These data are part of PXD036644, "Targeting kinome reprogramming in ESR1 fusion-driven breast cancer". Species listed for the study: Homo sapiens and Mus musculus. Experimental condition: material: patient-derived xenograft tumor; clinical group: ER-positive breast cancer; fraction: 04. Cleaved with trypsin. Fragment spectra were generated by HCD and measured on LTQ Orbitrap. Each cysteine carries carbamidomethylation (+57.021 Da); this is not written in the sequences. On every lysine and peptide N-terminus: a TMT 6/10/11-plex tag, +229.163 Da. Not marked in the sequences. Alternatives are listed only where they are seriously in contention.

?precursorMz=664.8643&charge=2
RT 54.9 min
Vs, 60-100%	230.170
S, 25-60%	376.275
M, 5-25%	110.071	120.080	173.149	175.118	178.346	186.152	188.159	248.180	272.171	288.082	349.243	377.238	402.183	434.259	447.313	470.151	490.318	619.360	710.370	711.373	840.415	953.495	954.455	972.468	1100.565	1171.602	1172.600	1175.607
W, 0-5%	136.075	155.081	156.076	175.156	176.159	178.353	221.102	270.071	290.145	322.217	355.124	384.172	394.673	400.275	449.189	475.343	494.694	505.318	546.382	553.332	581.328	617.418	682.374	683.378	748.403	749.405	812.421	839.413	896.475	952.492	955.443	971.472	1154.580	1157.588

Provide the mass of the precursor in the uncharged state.
1327.714 Da, found by subtracting 1.00728 from the m/z and multiplying the difference by 2.

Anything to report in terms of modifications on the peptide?
No, there is none to report.

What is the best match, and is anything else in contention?
1. FGFEENK 99%

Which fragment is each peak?
imm F (120.080) | cleaved tag (230.170) | a(1) (349.243) | y(1) (376.275) | b(1) (377.238) | b(2) (434.259) | y(2) (490.318) | a(3) (553.332) | b(3) (581.328) | y(3) (619.360) | a(4) (682.374) | b(4) (710.370) | y(4) (748.403) | b(5) (839.413) | y(6) (952.492)

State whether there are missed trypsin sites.
Zero missed sites.

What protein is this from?
Meiotic nuclear division protein 1 homolog (MND1, Q9BWT6, Homo sapiens), residues 184 to 190 (shared; other genes: 2).

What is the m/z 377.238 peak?
The ion observed at m/z 377.238 is b(1). It represents the first residue (F), charge 1+.

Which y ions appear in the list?
y1, y2, y3, y4 and y6.